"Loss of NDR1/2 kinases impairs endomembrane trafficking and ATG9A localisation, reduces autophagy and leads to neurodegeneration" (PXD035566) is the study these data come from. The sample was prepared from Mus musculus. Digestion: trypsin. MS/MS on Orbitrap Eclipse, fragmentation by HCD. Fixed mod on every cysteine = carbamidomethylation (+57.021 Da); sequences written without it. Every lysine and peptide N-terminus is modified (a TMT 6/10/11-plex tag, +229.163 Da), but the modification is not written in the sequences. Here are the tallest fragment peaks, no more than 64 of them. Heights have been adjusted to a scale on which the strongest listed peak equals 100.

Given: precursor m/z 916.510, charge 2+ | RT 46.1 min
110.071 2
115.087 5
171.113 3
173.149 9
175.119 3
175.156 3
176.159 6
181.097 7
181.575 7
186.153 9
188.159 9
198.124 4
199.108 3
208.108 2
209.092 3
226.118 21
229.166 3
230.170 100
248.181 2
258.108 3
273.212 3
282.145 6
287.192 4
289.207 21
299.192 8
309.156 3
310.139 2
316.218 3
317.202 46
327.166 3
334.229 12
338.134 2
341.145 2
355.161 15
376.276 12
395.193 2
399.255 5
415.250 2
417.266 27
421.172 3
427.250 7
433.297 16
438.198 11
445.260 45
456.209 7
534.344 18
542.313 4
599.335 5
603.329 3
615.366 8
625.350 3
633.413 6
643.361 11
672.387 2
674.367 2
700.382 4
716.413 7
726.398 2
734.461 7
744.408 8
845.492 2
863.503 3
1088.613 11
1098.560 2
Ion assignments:
m/z 376.28: y1 +K
m/z 433.30: y2 +G
m/z 534.34: y3 +T
m/z 633.41: y4 +V
m/z 734.46: y5 +T
m/z 863.50: y6 +E
m/z 1088.61: y8 +PQ
m/z 317.20: b1 +S
m/z 445.26: b2 +Q
m/z 542.31: b3 +P
m/z 643.36: b4 +T
m/z 744.41: b5 +T
m/z 1098.56: b8 +PQE
m/z 845.49: y6-H2O
m/z 427.25: b2-H2O
m/z 625.35: b4-H2O
m/z 726.40: b5-H2O
m/z 289.21: a1
m/z 417.27: a2
m/z 615.37: a4
m/z 716.41: a5
m/z 171.11: internal-PT-CO
m/z 181.10: internal-PT-H2O
m/z 198.12: internal-QP-CO
m/z 199.11: internal-PT
m/z 226.12: internal-QP
m/z 258.11: internal-QE
m/z 309.16: internal-QPT-H2O
m/z 327.17: internal-QPT
m/z 355.16: internal-PQE
m/z 456.21: internal-TPQE
m/z 230.17: intact tag
Interpretation: SQPTTPQETVTGK
Estimated probability: 0.99
Modified residues: only the fixed ones; Matched intensity: 76%; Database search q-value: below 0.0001; Protein match: Protein piccolo (Pclo, Q9QYX7); Protein's organism: Mus musculus; Precursor neutral mass: 1831.005 Da; Order not shown by the fragments: P6-Q7